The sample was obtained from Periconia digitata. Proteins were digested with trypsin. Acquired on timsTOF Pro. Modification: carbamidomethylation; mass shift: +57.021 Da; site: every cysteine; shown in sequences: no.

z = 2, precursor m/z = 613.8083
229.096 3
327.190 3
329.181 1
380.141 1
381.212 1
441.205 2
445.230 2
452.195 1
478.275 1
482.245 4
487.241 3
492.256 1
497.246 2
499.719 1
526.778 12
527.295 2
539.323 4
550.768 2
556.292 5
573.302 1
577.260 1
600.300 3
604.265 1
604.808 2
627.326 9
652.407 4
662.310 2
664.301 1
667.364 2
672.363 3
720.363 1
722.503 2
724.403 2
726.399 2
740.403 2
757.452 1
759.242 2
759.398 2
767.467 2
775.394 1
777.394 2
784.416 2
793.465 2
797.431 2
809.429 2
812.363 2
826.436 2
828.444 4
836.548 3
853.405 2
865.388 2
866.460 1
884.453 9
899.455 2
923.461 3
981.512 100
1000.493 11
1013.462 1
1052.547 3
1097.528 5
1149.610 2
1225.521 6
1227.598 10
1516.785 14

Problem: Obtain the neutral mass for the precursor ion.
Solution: Result 1225.602 Da; calc: (m/z − 1.00728) × 2.

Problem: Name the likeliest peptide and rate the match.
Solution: SSAPGSLALWTH
Confidence: very likely, 95%

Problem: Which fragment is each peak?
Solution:
981.512  y9
526.778  y10++
627.326  y5
884.453  y8
556.292  y4
600.300  b7
1052.547  y10
740.403  y6
604.808  precursor-H2O++
784.416  b9
809.429  y7-H2O
329.181  internal GSLA
866.460  y8-H2O

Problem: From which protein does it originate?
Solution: FAD-binding PCMH-type domain-containing protein (PDIGIT_LOCUS13729, A0A9W4XQH9), residues 149 to 160; it is shared, with other genes numbering 1.

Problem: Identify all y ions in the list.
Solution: y4, y5, y6, y8, y9 and y10.